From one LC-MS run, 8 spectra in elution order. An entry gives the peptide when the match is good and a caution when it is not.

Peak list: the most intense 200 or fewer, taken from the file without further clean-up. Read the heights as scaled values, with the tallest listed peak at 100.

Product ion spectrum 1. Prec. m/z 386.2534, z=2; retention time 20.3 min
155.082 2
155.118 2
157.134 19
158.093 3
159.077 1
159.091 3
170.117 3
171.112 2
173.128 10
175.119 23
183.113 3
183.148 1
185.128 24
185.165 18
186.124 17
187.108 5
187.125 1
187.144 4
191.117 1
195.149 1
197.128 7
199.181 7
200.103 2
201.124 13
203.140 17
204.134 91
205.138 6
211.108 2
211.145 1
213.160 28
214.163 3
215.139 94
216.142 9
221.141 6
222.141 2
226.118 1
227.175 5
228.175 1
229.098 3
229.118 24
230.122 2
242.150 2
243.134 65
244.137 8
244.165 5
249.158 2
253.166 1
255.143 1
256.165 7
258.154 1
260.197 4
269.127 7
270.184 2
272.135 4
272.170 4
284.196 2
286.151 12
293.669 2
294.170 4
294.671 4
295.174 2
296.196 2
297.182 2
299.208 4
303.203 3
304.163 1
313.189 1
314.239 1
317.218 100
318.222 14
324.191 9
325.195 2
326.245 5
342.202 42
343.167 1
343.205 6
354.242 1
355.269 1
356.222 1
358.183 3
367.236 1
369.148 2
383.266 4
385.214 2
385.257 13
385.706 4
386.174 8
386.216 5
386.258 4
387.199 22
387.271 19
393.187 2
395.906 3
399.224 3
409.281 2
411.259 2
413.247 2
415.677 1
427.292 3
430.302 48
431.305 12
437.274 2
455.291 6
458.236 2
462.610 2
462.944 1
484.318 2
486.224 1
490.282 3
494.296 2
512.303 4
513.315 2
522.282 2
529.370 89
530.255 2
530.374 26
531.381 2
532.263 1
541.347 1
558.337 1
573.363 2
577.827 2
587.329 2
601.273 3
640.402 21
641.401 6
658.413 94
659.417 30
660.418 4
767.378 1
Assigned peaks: 171.112 = LG internal | 185.165 = VL-CO internal | 186.124 = y_2-H2O+ | 187.108 = y_2-NH3+ | 187.125 = y_2-H2O+ 13C | 199.181 = LL-CO internal | 201.124 = EV-CO internal | 204.134 = y_2+ | 205.138 = y_2+ 13C | 211.108 = EV-H2O internal | 213.160 = VL internal | 214.163 = VL internal 13C | 215.139 = a_2+ | 216.142 = a_2+ 13C | 227.175 = LL internal | 229.118 = EV internal | 230.122 = EV internal 13C | 243.134 = b_2+ | 244.137 = b_2+ 13C | 284.196 = LLG internal | 299.208 = y_3-H2O+ | 317.218 = y_3+ | 318.222 = y_3+ 13C | 324.191 = b_3-H2O+ | 325.195 = b_3-H2O+ 13C | 326.245 = VLL internal | 342.202 = b_3+ | 343.205 = b_3+ 13C | 383.266 = VLLG internal | 427.292 = a_4+ | 430.302 = y_4+ | 431.305 = y_4+ 13C | 437.274 = b_4-H2O+ | 455.291 = b_4+ | 529.370 = y_5+ | 530.374 = y_5+ 13C | 531.381 = y_5+ 13C2 | 640.402 = y_6-H2O+ | 641.401 = y_6-H2O+ 13C | 658.413 = y_6+ | 659.417 = y_6+ 13C | 660.418 = y_6+ 13C2
Candidate: IEVLLGK
Estimated confidence: strong
Competing matches: -
Elemental formula: C36H66N8O10
Calculated monoisotopic mass: 770.4902 Da
Intensity explained: 72%
Stretches of unproven order: G6-K7

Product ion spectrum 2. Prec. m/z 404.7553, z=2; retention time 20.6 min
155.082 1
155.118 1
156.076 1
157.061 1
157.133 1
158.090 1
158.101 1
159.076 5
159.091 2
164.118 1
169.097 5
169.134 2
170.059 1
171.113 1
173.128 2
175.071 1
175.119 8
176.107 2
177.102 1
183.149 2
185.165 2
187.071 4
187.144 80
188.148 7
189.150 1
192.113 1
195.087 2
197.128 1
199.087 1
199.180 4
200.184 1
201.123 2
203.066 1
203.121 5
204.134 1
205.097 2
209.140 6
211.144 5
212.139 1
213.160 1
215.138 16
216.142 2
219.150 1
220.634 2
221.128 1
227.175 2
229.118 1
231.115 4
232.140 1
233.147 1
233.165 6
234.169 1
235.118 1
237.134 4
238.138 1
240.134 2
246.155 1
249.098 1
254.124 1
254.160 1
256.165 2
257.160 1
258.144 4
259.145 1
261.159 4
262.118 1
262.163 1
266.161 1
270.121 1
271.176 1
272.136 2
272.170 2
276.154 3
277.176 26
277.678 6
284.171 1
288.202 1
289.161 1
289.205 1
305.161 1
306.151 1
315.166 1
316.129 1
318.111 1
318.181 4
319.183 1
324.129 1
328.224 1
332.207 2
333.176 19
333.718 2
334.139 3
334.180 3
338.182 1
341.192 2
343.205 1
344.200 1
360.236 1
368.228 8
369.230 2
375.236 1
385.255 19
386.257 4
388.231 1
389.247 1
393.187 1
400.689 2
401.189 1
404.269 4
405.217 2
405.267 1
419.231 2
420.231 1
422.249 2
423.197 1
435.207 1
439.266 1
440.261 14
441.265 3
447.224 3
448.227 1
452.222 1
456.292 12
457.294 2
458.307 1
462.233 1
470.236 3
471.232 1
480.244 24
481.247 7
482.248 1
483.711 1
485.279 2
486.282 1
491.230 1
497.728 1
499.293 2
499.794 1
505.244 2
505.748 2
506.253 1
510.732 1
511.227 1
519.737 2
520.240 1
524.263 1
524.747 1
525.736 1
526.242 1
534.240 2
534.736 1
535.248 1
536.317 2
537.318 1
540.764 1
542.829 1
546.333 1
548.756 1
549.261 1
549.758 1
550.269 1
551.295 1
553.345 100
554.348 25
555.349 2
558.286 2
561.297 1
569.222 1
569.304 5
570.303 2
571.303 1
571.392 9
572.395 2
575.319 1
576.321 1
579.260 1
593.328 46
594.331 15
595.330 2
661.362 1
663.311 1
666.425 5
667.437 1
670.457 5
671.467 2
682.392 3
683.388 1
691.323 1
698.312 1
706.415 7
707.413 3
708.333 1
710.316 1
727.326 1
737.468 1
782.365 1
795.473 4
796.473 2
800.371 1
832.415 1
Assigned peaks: 256.165 = b_3+ | 271.176 = y_2-NH3+ | 277.176 = y_5++ | 277.678 = y_5++ 13C | 288.202 = y_2+ | 333.718 = y_6++ | 368.228 = y_3-NH3+ | 369.230 = y_3-NH3+ 13C | 385.255 = y_3+ | 386.257 = y_3+ 13C | 422.249 = PAPR internal | 439.266 = y_4-NH3+ | 456.292 = y_4+ | 457.294 = y_4+ 13C | 536.317 = y_5-NH3+ | 537.318 = y_5-NH3+ 13C | 553.345 = y_5+ | 554.348 = y_5+ 13C | 555.349 = y_5+ 13C2 | 666.425 = y_6+ | 737.468 = y_7+
Candidate: AALPAPRL
Estimated confidence: moderate
Competing matches: -

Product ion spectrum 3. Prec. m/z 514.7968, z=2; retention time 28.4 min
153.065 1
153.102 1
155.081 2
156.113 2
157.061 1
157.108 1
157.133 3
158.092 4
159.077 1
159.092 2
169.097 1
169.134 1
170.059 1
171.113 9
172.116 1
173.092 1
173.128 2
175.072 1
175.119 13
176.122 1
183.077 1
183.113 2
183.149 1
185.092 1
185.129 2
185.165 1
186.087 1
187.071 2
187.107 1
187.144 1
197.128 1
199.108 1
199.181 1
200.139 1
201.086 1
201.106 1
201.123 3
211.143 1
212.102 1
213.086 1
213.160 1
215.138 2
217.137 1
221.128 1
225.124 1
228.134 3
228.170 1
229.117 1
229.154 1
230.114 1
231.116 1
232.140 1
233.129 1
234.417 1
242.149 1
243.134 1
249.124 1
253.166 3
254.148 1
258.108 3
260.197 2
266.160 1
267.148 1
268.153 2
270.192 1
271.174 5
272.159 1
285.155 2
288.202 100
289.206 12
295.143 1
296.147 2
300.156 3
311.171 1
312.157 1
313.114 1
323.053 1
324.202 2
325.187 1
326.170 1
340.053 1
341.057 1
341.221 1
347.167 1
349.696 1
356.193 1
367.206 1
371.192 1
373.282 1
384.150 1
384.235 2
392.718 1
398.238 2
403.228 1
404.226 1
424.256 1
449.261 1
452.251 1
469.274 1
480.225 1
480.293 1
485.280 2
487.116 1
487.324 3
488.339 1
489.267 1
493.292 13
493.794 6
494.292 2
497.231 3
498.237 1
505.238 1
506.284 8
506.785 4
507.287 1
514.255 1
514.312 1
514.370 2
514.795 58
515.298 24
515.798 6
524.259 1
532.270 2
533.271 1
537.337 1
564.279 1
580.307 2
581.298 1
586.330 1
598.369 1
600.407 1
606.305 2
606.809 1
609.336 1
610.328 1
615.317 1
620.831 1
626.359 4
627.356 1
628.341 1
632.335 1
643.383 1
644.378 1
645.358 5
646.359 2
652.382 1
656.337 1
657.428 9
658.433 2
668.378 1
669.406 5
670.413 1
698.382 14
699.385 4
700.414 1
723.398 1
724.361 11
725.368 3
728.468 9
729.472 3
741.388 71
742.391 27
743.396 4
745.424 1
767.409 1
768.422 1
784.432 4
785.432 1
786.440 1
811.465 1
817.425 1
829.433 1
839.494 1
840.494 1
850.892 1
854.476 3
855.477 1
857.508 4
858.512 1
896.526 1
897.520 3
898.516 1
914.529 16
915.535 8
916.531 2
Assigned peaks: nothing assigned
Candidate: none found

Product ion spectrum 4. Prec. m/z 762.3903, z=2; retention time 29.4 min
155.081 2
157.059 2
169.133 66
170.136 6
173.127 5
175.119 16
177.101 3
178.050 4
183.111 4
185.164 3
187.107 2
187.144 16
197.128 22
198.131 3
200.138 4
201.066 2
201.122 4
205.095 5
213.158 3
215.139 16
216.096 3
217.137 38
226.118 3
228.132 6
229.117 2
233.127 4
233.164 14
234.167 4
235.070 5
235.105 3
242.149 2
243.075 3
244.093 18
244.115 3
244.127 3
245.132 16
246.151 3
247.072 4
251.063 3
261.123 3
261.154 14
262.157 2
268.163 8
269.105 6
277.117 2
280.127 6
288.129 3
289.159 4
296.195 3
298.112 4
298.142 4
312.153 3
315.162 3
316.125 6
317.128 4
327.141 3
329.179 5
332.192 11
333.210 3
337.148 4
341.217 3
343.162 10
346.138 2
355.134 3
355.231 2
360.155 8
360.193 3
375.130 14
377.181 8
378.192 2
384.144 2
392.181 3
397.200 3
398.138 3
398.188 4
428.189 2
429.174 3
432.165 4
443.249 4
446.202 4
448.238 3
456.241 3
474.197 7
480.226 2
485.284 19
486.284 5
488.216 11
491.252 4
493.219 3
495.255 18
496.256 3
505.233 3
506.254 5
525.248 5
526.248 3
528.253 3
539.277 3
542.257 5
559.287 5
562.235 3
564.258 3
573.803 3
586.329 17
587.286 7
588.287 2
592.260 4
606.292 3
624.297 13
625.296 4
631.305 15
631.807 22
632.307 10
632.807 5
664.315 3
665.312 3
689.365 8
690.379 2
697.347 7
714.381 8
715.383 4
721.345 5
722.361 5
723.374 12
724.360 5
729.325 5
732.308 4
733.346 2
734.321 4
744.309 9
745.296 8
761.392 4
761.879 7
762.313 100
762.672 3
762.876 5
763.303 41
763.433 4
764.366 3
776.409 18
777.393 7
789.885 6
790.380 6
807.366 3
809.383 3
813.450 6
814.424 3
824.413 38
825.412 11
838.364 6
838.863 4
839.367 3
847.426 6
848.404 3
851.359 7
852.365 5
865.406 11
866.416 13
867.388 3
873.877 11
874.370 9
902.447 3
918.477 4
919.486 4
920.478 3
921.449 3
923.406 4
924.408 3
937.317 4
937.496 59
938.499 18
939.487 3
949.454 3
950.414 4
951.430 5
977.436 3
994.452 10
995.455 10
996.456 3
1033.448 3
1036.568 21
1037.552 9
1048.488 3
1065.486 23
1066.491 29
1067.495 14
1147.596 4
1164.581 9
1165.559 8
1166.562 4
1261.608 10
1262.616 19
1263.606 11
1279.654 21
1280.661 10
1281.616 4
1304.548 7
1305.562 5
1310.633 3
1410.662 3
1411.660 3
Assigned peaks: 217.137 = a_2+ | 244.127 = y_2-NH3+ | 245.132 = b_2+ | 261.154 = y_2+ | 262.157 = y_2+ 13C | 315.162 = y_3-NH3+ | 332.192 = y_3+ | 341.217 = QVI internal | 343.162 = DQV internal | 360.155 = b_3+ | 375.130 = MDQ internal | 392.181 = VEY internal | 443.249 = ITVE internal | 456.241 = DQVI internal | 474.197 = MDQV internal | 488.216 = b_4+ | 495.255 = y_4+ | 496.256 = y_4+ 13C | 559.287 = a_5+ | 587.286 = b_5+ | 588.287 = b_5+ 13C | 606.292 = y_5-H2O+ | 624.297 = y_5+ | 625.296 = y_5+ 13C | 824.413 = y_7+ | 825.412 = y_7+ 13C | 919.486 = y_8-H2O+ | 920.478 = y_8-NH3+ | 937.496 = y_8+ | 938.499 = y_8+ 13C | 1036.568 = y_9+ | 1147.596 = y_10-NH3+ | 1262.616 = y_11-NH3+ | 1279.654 = y_11+ | 1280.661 = y_11+ 13C
Candidate: LMDQVITVEYANK
Estimated confidence: very strong
Competing matches: -
Elemental formula: C67H110N16O22S
Calculated monoisotopic mass: 1522.7701 Da
Intensity explained: 27%
Stretches of unproven order: L1-M2, T7-V8, N12-K13
Probable co-eluting peptide: FLPVAEGSGMGSLEK/2 at m/z 761.38, with 714.381 = b_7+ | 865.406 = y_9+ | 994.452 = y_10+ | 1065.486 = y_11+ | 1261.608 = y_13+

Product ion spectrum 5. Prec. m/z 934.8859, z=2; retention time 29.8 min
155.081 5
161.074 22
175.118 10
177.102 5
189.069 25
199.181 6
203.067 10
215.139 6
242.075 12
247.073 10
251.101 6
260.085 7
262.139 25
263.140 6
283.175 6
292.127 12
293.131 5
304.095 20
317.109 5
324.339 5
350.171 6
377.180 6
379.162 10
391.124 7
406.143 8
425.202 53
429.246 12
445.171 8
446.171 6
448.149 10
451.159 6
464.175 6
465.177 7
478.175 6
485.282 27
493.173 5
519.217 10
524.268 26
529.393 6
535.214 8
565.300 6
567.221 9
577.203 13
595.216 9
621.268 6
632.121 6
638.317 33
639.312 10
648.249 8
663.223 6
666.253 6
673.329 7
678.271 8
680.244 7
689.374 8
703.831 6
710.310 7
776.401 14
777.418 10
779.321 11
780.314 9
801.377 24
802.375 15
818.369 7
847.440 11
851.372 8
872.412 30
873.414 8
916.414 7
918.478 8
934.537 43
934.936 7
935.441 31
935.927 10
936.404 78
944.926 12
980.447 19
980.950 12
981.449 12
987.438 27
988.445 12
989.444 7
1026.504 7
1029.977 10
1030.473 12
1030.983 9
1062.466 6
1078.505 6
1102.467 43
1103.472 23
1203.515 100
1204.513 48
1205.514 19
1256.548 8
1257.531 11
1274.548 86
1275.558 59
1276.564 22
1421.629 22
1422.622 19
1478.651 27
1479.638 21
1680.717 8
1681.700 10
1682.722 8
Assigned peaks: 161.074 = a_2+ | 189.069 = b_2+ | 203.067 = DS internal | 247.073 = MD internal | 262.139 = y_2+ | 263.140 = VY internal | 292.127 = SGF internal | 293.131 = SGF internal 13C | 304.095 = b_3+ | 377.180 = YNV internal | 391.124 = b_4+ | 425.202 = y_3+ | 448.149 = b_5+ | 464.175 = DAYN internal | 524.268 = y_4+ | 567.221 = a_6+ | 577.203 = b_6-H2O+ | 595.216 = b_6+ | 638.317 = y_5+ | 648.249 = b_7-H2O+ | 666.253 = b_7+ | 801.377 = y_6+ | 802.375 = y_6+ 13C | 872.412 = y_7+ | 873.414 = y_7+ 13C | 987.438 = y_8+ | 988.445 = y_8+ 13C | 989.444 = y_8+ 13C2 | 1102.467 = y_9+ | 1103.472 = y_9+ 13C | 1203.515 = y_10+ | 1204.513 = y_10+ 13C | 1205.514 = y_10+ 13C2 | 1256.548 = y_11-H2O+ | 1257.531 = y_11-NH3+ | 1274.548 = y_11+ | 1275.558 = y_11+ 13C | 1276.564 = y_11+ 13C2 | 1421.629 = y_12+ | 1422.622 = y_12+ 13C | 1478.651 = y_13+
Candidate: GMDSGFATDDAYNVYDK
Estimated confidence: very strong
Competing matches: -
Elemental formula: C80H113N19O31S
Calculated monoisotopic mass: 1867.7571 Da
Intensity explained: 58%
Stretches of unproven order: G1-M2, D16-K17

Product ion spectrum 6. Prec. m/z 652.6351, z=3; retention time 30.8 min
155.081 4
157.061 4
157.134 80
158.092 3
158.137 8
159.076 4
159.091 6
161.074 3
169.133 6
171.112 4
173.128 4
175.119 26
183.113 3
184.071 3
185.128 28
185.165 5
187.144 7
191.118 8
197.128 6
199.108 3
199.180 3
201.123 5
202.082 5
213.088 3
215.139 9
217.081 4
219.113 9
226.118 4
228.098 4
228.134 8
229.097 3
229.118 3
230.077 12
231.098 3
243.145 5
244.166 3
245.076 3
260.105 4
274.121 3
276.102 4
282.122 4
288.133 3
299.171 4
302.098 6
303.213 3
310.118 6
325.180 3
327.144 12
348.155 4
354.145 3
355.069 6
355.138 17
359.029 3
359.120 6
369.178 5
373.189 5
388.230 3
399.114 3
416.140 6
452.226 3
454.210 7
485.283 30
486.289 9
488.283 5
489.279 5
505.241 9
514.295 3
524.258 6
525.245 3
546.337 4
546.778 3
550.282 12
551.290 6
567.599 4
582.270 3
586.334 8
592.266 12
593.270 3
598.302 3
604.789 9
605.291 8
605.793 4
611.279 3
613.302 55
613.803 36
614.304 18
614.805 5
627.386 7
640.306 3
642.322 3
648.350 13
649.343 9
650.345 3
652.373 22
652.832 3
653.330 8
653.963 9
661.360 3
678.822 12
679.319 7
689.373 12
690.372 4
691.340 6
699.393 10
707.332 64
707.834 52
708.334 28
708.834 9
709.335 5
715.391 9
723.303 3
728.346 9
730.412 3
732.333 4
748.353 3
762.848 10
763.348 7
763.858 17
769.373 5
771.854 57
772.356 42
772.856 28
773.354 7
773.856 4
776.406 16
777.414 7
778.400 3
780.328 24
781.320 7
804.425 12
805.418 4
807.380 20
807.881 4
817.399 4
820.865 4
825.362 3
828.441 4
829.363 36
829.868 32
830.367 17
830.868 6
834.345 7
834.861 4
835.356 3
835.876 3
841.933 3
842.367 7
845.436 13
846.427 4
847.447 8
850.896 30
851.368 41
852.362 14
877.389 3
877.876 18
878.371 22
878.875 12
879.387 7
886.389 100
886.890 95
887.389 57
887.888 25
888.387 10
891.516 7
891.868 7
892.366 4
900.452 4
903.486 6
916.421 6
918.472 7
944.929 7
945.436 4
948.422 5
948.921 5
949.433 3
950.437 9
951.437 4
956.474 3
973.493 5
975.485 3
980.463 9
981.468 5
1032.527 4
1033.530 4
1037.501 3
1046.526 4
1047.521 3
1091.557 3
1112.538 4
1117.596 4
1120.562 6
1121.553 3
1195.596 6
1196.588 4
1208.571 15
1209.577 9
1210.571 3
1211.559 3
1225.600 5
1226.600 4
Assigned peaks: 157.134 = a_2+ | 158.092 = y_1-NH3+ | 158.137 = a_2+ 13C | 175.119 = y_1+ | 185.128 = b_2+ | 202.082 = ND-CO internal | 217.081 = DE-CO internal | 228.134 = IN internal | 230.077 = ND internal | 245.076 = DE internal | 299.171 = b_3+ | 302.098 = DEG internal | 359.120 = NDE internal | 416.140 = NDEG internal | 550.282 = y_4+ | 551.290 = y_4+ 13C | 604.789 = y_9-NH3++ | 605.291 = y_9-NH3++ 13C | 605.793 = y_9-NH3++ 13C2 | 613.302 = y_9++ | 613.803 = y_9++ 13C | 614.304 = y_9++ 13C2 | 614.805 = y_9++ 13C3 | 678.822 = y_10++ | 679.319 = y_10++ 13C | 707.332 = y_11++ | 707.834 = y_11++ 13C | 708.334 = y_11++ 13C2 | 708.834 = y_11++ 13C3 | 762.848 = y_12-H2O++ | 763.348 = y_12-H2O++ 13C | 771.854 = y_12++ | 772.356 = y_12++ 13C | 772.856 = y_12++ 13C2 | 773.354 = y_12++ 13C3 | 829.363 = y_13++ | 829.868 = y_13++ 13C | 830.367 = y_13++ 13C2 | 830.868 = y_13++ 13C3 | 877.389 = y_14-H2O++ | 877.876 = y_14-NH3++ | 878.371 = y_14-NH3++ 13C | 878.875 = y_14-NH3++ 13C2 | 886.389 = y_14++ | 886.890 = y_14++ 13C | 887.389 = y_14++ 13C2 | 887.888 = y_14++ 13C3 | 1208.571 = y_9-NH3+ | 1209.577 = y_9-NH3+ 13C | 1210.571 = y_9-NH3+ 13C2 | 1225.600 = y_9+ | 1226.600 = y_9+ 13C
Candidate: AINDEGMPMYQRPFMR
Estimated confidence: very strong
Competing matches: -
Elemental formula: C84H130N24O24S3
Calculated monoisotopic mass: 1954.8852 Da
Intensity explained: 55%
Stretches of unproven order: A1-I2, P8-R12, P13-M15

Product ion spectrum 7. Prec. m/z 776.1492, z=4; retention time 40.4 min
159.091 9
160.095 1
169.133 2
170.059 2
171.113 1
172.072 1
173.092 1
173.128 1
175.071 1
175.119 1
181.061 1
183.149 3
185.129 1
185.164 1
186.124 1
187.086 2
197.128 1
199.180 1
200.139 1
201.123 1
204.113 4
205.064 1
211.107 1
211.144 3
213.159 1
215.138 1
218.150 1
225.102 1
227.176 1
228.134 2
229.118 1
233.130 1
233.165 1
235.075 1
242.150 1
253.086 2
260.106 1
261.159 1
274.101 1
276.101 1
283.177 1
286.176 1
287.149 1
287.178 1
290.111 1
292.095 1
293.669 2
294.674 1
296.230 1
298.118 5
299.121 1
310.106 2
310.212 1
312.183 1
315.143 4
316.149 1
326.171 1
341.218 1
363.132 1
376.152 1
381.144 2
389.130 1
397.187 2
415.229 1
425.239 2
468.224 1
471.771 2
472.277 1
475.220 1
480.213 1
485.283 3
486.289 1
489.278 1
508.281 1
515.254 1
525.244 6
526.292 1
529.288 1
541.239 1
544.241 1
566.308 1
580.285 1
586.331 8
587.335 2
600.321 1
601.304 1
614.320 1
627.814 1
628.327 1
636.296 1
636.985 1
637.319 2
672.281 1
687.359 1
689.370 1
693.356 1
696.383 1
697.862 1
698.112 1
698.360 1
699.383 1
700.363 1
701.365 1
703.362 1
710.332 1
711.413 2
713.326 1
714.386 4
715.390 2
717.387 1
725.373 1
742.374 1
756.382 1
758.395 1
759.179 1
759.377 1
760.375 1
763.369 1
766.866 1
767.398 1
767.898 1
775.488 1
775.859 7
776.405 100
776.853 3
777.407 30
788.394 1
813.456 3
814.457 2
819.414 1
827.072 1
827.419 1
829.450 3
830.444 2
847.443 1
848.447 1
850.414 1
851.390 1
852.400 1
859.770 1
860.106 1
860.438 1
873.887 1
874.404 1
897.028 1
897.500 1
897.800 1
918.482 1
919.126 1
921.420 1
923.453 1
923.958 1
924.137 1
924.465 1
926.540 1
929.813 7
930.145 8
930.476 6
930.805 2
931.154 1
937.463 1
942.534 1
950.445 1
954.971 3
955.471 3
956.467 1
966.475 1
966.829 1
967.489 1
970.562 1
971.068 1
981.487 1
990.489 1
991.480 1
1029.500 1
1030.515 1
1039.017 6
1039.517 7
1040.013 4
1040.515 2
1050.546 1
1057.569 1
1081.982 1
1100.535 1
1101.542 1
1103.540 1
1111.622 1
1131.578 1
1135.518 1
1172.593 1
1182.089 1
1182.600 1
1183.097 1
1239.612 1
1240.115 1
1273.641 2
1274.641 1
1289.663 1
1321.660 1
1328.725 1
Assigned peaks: 159.091 = Imm-W | 160.095 = Imm-W 13C | 200.139 = y_2-H2O+ | 201.123 = y_2-NH3+ | 218.150 = y_2+ | 283.177 = GKP internal | 287.149 = a_2+ | 298.118 = b_2-NH3+ | 299.121 = b_2-NH3+ 13C | 310.212 = PLV internal | 315.143 = b_2+ | 316.149 = VDT internal | 326.171 = DLP internal | 376.152 = PYD internal | 415.229 = y_8++ | 425.239 = PLVD internal | 471.771 = y_9++ | 472.277 = y_9++ 13C | 529.288 = y_10++ | 544.241 = PAPYD internal | 628.327 = y_12-H2O++ | 636.985 = y_17+++ | 637.319 = y_12++ | 714.386 = y_7-H2O+ | 715.390 = y_7-H2O+ 13C | 758.395 = y_14-H2O++ | 767.398 = y_14++ | 767.898 = y_14++ 13C | 788.394 = y_22+++ | 829.450 = y_8+ | 859.770 = y_24+++ | 860.106 = y_24+++ 13C | 860.438 = y_24+++ 13C2 | 929.813 = y_26+++ | 930.145 = y_26+++ 13C | 930.476 = y_26+++ 13C2 | 930.805 = y_26+++ 13C3 | 942.534 = y_9+ | 954.971 = y_17++ | 955.471 = y_17++ 13C | 981.487 = y_18-H2O++ | 990.489 = y_18++ | 1039.017 = y_19++ | 1039.517 = y_19++ 13C | 1040.013 = y_19++ 13C2 | 1040.515 = y_19++ 13C3 | 1057.569 = y_10+ | 1131.578 = y_21++ | 1172.593 = y_11+ | 1182.089 = y_22++ | 1182.600 = y_22++ 13C | 1183.097 = y_22++ 13C2 | 1239.612 = y_23++ | 1240.115 = y_23++ 13C | 1273.641 = y_12+ | 1274.641 = y_12+ 13C
Candidate: WQPLVDTGKPAPYDFLTDDLPGRETAAK
Estimated confidence: strong
Competing matches: -
Elemental formula: C141H213N35O44
Calculated monoisotopic mass: 3100.5506 Da
Intensity explained: 28%
Stretches of unproven order: W1-Q2, P3-L4, G8-K9, P12-D14, F15-L16, P21-A26, A27-K28

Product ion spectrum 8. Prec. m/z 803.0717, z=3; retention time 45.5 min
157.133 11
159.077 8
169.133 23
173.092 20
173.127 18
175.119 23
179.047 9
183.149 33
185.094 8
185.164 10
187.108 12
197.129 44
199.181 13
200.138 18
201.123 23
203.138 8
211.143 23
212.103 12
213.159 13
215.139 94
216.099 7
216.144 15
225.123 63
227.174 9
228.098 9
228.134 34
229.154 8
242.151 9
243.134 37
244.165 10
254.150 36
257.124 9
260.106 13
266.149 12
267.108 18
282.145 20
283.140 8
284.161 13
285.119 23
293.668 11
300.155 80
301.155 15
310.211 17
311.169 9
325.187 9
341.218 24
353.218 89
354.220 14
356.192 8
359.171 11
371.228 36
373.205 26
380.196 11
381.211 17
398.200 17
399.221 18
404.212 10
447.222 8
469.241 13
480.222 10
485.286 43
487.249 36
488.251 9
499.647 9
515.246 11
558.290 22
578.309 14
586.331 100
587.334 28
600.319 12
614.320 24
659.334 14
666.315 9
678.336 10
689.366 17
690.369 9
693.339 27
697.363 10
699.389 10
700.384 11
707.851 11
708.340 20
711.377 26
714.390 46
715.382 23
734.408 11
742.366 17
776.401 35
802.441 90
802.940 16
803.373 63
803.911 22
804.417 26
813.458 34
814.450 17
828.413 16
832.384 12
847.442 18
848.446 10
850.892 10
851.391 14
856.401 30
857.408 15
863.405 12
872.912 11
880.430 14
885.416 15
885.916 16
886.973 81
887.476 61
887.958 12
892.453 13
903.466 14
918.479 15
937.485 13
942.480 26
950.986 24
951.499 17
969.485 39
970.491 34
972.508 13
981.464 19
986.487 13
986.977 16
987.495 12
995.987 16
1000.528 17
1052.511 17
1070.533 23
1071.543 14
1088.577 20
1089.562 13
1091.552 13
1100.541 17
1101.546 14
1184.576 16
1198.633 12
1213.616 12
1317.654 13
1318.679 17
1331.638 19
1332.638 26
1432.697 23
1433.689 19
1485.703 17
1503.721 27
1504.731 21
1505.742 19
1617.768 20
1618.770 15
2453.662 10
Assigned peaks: nothing assigned
Candidate: unknown

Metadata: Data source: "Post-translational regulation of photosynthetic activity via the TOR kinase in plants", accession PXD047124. The sample was obtained from Nicotiana benthamiana. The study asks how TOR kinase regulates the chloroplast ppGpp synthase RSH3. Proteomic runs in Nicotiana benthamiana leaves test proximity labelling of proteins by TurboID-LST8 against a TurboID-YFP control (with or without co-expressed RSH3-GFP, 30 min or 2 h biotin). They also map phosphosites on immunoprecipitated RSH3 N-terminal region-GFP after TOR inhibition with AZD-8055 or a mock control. Sample conditions: material: leaf; treatment: AZD-8055 (TOR inhibitor); dose: 10 µM. The peptides come from proteins digested with trypsin. Mass spectrometer Q Exactive, fragmentation HCD.